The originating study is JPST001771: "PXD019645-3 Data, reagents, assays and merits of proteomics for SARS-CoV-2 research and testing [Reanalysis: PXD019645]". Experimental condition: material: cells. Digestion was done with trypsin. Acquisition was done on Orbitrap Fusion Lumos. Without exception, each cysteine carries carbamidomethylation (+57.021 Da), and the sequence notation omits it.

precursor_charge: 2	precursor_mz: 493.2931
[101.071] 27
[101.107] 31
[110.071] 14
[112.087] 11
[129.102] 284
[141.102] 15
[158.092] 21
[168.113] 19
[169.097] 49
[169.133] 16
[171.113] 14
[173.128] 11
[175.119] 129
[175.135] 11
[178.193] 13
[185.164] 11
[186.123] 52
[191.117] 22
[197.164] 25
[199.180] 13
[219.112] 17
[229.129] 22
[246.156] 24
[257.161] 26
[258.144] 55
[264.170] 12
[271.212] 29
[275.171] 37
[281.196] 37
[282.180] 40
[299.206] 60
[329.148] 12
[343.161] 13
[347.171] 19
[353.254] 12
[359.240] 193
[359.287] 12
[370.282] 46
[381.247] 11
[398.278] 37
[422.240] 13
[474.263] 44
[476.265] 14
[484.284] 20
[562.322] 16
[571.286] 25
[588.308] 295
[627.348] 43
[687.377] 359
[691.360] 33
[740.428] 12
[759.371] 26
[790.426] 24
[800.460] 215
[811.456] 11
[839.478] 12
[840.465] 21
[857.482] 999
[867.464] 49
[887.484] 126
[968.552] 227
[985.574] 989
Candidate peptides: {"KGLVNDLAR": "high"}
Mods: none
Calculated monoisotopic mass: 984.5716 Da
Mass error: +0.0 ppm
Bonds covered: 8 of 8
Residues the ladder does not order: none
Peak assignments: 857.482 y(8) | 985.574 precursor | 687.377 y(6) | 588.308 y(5) | 800.460 y(7) | 359.240 y(3) | 175.119 y(1) | 299.206 b(3) | 186.123 b(2) | 169.097 b(2)-NH3 | 370.282 a(4) | 474.263 y(4) | 627.348 b(6) | 282.180 b(3)-NH3 | 398.278 b(4) | 281.196 b(3)-H2O | 101.107 a(1) | 271.212 a(3) | 571.286 y(5)-NH3 | 246.156 y(2) | 229.129 y(2)-NH3 | 158.092 y(1)-NH3 | 484.284 precursor-H2O++ | 168.113 b(2)-H2O | 171.113 internal-GL | 343.161 internal-NDL | 740.428 b(7) | 839.478 y(8)-H2O | 381.247 b(4)-NH3 | 112.087 imm(R-NH3)